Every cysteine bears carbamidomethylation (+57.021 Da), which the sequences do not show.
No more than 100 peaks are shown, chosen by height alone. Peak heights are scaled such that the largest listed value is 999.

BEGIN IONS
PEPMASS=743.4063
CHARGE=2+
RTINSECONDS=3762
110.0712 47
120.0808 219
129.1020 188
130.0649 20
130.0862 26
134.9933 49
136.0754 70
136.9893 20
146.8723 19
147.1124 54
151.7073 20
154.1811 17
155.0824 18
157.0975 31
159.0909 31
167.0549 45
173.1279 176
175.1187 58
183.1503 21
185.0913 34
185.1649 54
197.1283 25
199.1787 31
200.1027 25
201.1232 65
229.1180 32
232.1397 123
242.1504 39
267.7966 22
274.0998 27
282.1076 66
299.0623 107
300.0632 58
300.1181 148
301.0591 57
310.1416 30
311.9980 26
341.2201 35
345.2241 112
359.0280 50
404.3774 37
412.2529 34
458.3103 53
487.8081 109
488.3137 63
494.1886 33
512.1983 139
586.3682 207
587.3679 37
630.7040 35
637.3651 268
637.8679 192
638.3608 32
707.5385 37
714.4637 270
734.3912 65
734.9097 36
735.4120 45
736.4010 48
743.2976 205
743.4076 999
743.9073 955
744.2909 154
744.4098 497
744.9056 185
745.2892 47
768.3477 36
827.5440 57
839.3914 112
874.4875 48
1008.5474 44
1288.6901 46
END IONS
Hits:
1) [Gln->pyro-Glu]-QTPSDFLKQIIGR, 99%
Modified residues: cyclisation to pyroglutamate on the N-terminus; Species: Homo sapiens; Measured neutral mass: 1484.798 Da
Peak labels: 120.0808: immonium F | 175.1187: y1 | 185.0913: a2 | 232.1397: y2 | 242.1504: int QI | 282.1076: int PSD-H2O | 300.1181: int PSD | 310.1416: b3 | 345.2241: y3 | 412.2529: int QIIG | 458.3103: y4 | 487.8081: y8 2+ | 488.3137: y8 2+ M+1 | 494.1886: b5-H2O | 512.1983: b5 | 586.3682: y5 | 587.3679: y5 M+1 | 637.3651: y11 2+ | 637.8679: y11 2+ M+1 | 714.4637: y6 | 743.4076: precursor 2+ | 743.9073: precursor 2+ M+1 | 744.4098: precursor 2+ M+2 | 744.9056: precursor 2+ M+3 | 827.5440: y7

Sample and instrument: Taxonomy: Homo sapiens. Proteins were proteolysed with trypsin. Fragmentation by HCD.